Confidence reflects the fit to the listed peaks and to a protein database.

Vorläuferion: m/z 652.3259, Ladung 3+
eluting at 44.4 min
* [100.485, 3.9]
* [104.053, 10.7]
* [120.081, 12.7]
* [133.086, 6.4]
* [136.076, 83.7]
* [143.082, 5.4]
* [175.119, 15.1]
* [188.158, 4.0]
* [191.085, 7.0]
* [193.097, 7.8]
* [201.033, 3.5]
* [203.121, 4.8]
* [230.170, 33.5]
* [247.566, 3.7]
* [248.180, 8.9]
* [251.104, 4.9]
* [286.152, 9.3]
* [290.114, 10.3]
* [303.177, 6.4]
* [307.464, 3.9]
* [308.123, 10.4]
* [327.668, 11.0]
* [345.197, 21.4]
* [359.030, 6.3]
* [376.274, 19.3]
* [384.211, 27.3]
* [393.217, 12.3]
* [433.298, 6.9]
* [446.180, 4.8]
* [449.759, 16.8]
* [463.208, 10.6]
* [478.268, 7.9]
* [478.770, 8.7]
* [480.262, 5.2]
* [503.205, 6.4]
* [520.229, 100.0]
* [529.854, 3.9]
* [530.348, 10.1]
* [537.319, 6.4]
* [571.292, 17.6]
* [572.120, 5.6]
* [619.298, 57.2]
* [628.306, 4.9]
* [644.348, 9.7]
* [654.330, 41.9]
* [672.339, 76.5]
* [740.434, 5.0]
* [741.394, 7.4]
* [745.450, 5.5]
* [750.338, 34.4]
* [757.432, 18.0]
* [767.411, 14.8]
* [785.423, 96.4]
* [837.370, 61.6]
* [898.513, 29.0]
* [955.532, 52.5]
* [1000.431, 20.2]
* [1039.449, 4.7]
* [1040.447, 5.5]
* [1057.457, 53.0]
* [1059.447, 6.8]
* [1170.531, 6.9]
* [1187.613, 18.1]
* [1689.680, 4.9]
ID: (tmt)-DPETLLGYSMVGC(cam)QR - 99%
Elemental formula: C80[13C]4H136N21[15N]O27S2
Precursor error: +3.4 ppm
Backbone bonds with an ion: 13 of 14
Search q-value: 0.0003
From protein: Fatty acid synthase (Fasn, P19096)
Organism: Mus musculus
Precursor neutral mass: 1953.956 Da
Order not shown by the fragments: P2-E3
Identified fragments: immonium M (104.053) | immonium Y (136.076) | y1 (175.119) | intact tag (230.170) | int YS (251.104) | y2-17 (286.152) | int GYS-18 (290.114) | y2 (303.177) | int GYS (308.123) | b1 (345.197) | y3-17 (446.180) | y3 (463.208) | y4-17 (503.205) | y4 (520.229) | b3 (571.292) | y5 (619.298) | a4 (644.348) | b4-18 (654.330) | b4 (672.339) | y6 (750.338) | a5 (757.432) | b5-18 (767.411) | b5 (785.423) | y7 (837.370) | b6 (898.513) | b7 (955.532) | y8 (1000.431) | y9-18 (1039.449) | y9-18 M+1 (1040.447) | y9 (1057.457) | y10 (1170.531) | b9-18 (1187.613)

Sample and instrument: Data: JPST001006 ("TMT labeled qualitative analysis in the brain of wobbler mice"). The analysed material came from Mus musculus. Brain proteins digested, TMT-labelled, pooled, high-pH reversed-phase fractionated; LC-MS/MS on Q Exactive. Sample details: material: brain; tmt mix: wobbler and wild type; fraction: 12. Proteins were subjected to digestion with trypsin. MS/MS acquired on Q Exactive.